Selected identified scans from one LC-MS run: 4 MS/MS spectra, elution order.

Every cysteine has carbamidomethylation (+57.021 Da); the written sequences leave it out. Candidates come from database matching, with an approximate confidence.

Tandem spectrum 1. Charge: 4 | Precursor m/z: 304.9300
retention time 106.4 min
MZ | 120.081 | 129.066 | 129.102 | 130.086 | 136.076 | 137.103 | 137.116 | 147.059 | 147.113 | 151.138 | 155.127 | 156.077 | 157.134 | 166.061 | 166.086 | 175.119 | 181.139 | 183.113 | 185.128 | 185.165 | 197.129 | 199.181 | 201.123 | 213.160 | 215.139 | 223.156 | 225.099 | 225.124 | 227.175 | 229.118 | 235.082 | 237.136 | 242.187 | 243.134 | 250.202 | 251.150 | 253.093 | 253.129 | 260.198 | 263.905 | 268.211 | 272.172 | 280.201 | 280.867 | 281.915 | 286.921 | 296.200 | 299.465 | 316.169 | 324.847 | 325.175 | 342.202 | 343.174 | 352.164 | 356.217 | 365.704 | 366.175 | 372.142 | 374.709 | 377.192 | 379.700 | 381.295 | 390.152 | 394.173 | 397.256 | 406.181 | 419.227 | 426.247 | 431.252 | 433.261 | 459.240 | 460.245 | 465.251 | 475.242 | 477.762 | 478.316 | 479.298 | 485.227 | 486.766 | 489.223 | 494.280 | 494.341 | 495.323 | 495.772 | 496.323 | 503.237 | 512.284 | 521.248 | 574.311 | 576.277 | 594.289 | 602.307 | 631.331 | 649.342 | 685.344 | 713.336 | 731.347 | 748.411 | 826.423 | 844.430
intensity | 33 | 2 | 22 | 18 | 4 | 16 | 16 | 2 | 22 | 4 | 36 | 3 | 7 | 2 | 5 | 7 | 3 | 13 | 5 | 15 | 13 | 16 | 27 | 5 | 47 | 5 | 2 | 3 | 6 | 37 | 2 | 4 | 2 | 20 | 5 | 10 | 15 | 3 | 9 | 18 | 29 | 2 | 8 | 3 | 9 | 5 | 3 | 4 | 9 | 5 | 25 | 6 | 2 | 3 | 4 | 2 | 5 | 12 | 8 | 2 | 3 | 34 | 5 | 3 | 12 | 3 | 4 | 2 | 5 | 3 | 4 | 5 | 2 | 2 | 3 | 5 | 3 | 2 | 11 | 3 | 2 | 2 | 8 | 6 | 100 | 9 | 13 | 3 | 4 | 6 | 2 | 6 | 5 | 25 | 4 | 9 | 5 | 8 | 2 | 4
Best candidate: ILELVHDHLK
Estimated confidence: 90%
Modifications: none; Monoisotopic mass: 1215.6976 Da; Residues the ladder does not order: none
Fragment assignments: 325.18 -> y5^2+; 649.34 -> y5; 129.10 -> y1-18; 147.11 -> y1; 130.09 -> y1-17; 199.18 -> a2; 512.28 -> y4; 397.26 -> y3; 486.77 -> y8-18^2+; 316.17 -> y5-18^2+; 503.24 -> int(HDHL); 260.20 -> y2; 374.71 -> y6^2+; 748.41 -> y6; 227.18 -> b2; 495.77 -> y8^2+; 342.20 -> int(ELV); 366.18 -> int(DHL); 431.25 -> y7^2+; 631.33 -> y5-18; 390.15 -> int(HDH); 356.22 -> b3; 489.22 -> int(VHDH); 352.16 -> int(VHD); 365.70 -> y6-18^2+; 242.19 -> y2-18

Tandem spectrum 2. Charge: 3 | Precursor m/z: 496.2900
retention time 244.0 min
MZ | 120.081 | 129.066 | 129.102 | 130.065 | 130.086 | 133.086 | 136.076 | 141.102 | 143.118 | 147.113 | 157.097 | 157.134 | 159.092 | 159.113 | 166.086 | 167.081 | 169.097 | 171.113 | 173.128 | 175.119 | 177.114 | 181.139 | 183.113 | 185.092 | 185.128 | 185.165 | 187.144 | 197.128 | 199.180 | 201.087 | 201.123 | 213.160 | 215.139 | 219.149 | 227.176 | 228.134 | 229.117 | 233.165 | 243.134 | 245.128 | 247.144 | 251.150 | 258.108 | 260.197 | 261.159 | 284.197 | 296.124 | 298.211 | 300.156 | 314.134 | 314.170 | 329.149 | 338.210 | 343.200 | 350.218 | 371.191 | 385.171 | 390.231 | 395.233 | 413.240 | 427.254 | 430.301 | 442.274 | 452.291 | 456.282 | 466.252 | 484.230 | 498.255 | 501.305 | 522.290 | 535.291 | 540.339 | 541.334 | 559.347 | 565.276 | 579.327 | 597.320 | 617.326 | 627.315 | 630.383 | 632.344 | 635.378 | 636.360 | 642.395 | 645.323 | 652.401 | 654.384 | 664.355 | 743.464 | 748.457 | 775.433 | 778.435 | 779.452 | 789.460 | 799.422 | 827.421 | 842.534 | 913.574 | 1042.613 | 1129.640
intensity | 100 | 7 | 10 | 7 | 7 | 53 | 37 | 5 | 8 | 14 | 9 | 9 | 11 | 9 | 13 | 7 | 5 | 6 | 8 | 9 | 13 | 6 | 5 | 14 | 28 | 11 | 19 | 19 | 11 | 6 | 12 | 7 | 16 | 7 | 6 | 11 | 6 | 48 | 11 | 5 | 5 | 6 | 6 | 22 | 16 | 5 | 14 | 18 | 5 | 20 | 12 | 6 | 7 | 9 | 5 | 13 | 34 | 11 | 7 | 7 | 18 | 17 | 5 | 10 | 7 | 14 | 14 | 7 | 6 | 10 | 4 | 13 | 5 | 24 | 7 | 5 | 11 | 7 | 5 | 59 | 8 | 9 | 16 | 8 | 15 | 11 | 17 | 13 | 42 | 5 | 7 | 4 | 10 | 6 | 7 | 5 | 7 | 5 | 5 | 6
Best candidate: LFPSEAVIAEGILK
Estimated confidence: 99%
Modifications: none; Monoisotopic mass: 1485.8443 Da; Residues the ladder does not order: L1-F2
Fragment assignments: 120.08 -> immonium F; 630.38 -> y6; 233.17 -> a2; 743.46 -> y7; 385.17 -> int(PSEA); 559.35 -> y5; 260.20 -> y2; 314.13 -> int(PSE); 187.14 -> y3^2+; 430.30 -> y4; 261.16 -> b2; 645.32 -> b6; 296.12 -> int(PSE-18); 147.11 -> y1; 371.19 -> int(IAEG); 314.17 -> int(IAE); 597.32 -> int(PSEAVI); 129.10 -> y1-18; 617.33 -> a6; 413.24 -> int(EAVI); 842.53 -> y8; 130.09 -> y1-17; 258.11 -> int(AEG); 1129.64 -> y11; 300.16 -> int(EAV); 284.20 -> int(AVI); 541.33 -> y5-18; 627.32 -> b6-18; 913.57 -> y9; 1042.61 -> y10

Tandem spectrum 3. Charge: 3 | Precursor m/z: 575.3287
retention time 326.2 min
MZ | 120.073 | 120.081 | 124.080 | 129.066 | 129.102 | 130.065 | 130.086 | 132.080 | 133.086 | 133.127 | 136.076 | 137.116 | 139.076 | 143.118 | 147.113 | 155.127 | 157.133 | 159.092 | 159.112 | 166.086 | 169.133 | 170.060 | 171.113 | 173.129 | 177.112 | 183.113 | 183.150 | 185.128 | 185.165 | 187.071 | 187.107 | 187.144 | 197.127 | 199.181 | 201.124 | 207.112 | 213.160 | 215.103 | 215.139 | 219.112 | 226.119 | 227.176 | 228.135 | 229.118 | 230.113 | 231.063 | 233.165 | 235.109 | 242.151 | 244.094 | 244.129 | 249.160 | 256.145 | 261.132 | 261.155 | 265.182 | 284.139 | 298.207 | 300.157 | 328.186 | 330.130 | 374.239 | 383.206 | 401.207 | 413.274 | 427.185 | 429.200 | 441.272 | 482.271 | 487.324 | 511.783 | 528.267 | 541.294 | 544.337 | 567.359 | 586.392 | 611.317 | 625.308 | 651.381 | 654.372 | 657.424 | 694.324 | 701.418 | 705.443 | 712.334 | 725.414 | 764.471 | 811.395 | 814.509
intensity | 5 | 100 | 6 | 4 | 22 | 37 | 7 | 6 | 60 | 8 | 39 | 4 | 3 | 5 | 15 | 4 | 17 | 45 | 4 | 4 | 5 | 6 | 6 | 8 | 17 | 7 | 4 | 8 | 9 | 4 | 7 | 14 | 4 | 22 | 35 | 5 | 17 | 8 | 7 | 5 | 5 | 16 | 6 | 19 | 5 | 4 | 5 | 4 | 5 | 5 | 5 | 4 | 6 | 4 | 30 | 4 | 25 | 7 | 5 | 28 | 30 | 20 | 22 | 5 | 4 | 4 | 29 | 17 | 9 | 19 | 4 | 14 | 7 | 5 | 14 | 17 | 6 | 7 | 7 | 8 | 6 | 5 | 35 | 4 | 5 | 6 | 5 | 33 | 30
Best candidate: VN(+0.98)DVVPWVLDVILNK
Estimated confidence: 99%
Modifications: deamidation on N2; Monoisotopic mass: 1722.9556 Da; Residues the ladder does not order: V1-N2, P6-W7
Fragment assignments: 159.09 -> immonium W; 701.42 -> y6; 811.40 -> b7; 261.16 -> y2; 814.51 -> y7; 330.13 -> b3; 429.20 -> b4; 328.19 -> int(VLD); 383.21 -> int(VPW); 129.10 -> y1-18; 374.24 -> y3; 487.32 -> y4; 586.39 -> y5; 441.27 -> int(LDVI); 147.11 -> y1; 528.27 -> b5; 215.10 -> b2; 187.11 -> a2; 130.09 -> y1-17; 611.32 -> int(PWVLD); 244.13 -> y2-17

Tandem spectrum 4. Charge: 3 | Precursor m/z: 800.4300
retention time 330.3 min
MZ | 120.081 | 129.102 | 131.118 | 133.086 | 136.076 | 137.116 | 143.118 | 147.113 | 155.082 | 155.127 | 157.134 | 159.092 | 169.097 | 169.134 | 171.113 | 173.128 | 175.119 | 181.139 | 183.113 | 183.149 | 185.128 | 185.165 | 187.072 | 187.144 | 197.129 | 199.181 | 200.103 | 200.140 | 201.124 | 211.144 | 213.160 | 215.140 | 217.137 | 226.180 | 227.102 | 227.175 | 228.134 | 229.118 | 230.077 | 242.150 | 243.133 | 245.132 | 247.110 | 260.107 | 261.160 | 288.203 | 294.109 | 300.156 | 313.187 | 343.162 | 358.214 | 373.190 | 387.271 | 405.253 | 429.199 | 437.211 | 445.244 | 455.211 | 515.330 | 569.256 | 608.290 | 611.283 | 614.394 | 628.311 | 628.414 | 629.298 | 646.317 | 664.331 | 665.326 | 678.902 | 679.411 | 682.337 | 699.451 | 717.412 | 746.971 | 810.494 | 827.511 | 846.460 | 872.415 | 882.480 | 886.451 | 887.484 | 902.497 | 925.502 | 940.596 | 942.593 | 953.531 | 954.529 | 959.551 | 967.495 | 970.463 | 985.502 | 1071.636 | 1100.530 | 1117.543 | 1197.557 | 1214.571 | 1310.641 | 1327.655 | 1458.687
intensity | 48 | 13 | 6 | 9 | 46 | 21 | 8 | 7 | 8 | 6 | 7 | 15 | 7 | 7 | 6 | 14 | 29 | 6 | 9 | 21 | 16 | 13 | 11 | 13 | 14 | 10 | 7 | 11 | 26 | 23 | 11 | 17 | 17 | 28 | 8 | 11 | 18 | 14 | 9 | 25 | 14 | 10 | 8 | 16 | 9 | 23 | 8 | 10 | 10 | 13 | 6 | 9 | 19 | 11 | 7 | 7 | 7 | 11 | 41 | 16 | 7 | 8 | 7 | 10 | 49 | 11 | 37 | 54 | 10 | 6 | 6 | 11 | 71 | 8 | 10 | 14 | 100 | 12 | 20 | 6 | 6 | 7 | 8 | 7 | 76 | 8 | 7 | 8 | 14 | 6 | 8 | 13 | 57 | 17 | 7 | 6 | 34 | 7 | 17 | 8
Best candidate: PLFSSNPELDNLMIQAIQVLR via the M+1 peak
Estimated confidence: 90%
Modifications: none; Monoisotopic mass: 2397.2726 Da; Residues the ladder does not order: P1-L2, S5-N6, P7-E8
Fragment assignments: 827.51 -> y7; 940.60 -> y8; 699.45 -> y6; 1071.64 -> y9; 628.41 -> y5; 120.08 -> immonium F; 515.33 -> y4; 646.32 -> b6; 1214.57 -> b11; 175.12 -> y1; 201.12 -> int(LD-28); 242.15 -> int(IQ); 288.20 -> y2; 211.14 -> b2; 183.15 -> a2; 872.42 -> b8; 387.27 -> y3; 228.13 -> int(NL); 1100.53 -> b10; 215.14 -> int(EL-28); 217.14 -> int(LM-28); 1327.66 -> b12; 569.26 -> int(PELDN); 185.13 -> int(AI); 229.12 -> int(LD); 243.13 -> int(EL); 185.17 -> int(VL-28); 343.16 -> int(LDN); 985.50 -> b9; 200.14 -> int(NL-28); 213.16 -> int(VL); 682.34 -> int(PELDNL); 455.21 -> int(PELD); 629.30 -> b6-17; 245.13 -> int(LM); 313.19 -> int(IQA); 628.31 -> b6-18; 373.19 -> int(MIQ); 230.08 -> int(DN); 261.16 -> int(LF); 227.10 -> int(PE); 1458.69 -> b13; 157.13 -> int(AI-28); 445.24 -> b4; 200.10 -> int(QA); 925.50 -> y16-17^2+; 967.50 -> b9-18; 358.21 -> b3

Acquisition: Taxonomy: Homo sapiens. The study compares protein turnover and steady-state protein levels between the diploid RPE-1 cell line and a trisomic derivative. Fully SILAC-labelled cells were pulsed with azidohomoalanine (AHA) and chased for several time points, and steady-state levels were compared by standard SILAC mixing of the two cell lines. Experimental condition: material: cells. Digestion protease: trypsin. Fragmentation mode: HCD.